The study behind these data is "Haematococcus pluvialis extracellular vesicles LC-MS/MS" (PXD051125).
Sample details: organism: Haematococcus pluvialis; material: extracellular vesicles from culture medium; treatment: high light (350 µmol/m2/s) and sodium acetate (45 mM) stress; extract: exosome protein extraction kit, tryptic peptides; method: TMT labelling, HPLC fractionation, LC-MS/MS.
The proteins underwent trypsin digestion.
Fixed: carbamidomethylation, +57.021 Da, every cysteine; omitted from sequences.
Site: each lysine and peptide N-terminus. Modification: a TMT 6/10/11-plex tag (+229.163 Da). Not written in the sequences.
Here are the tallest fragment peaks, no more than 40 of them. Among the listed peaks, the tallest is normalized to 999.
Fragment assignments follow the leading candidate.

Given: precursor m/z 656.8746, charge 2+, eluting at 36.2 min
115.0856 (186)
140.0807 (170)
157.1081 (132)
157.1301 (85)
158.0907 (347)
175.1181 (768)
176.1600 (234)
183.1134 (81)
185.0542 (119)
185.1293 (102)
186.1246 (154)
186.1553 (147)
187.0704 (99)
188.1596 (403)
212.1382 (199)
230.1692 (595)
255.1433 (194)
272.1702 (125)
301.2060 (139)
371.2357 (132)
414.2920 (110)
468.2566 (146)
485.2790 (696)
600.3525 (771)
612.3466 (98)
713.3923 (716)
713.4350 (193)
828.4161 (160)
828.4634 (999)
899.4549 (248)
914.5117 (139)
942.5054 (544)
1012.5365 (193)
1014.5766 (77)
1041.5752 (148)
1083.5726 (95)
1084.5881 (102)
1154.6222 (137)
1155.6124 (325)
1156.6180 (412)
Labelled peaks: [(175.1181, "y1 +R"), (272.1702, "y2 +P"), (371.2357, "y3 +V"), (485.2790, "y4 +N"), (713.3923, "y6 +LD"), (828.4161, "y7 +D"), (899.4549, "y8 +A"), (1012.5365, "y9 +L"), (301.2060, "b1 +A"), (414.2920, "b2 +L"), (600.3525, "b4 +AD"), (713.4350, "b5 +L"), (828.4634, "b6 +D"), (942.5054, "b7 +N"), (1041.5752, "b8 +V"), (157.1081, "y1-H2O"), (158.0907, "y1-NH3"), (255.1433, "y2-NH3"), (468.2566, "y4-NH3"), (914.5117, "a7"), (185.1293, "internal LA"), (187.0704, "internal AD"), (230.1692, "tag ion")]
ID: ALADLDNVPR
Estimated confidence: 99%
Matched intensity: 72%
Backbone bonds with an ion: 9 of 9
Neutral mass: 1311.735 Da
Order not shown by the fragments: none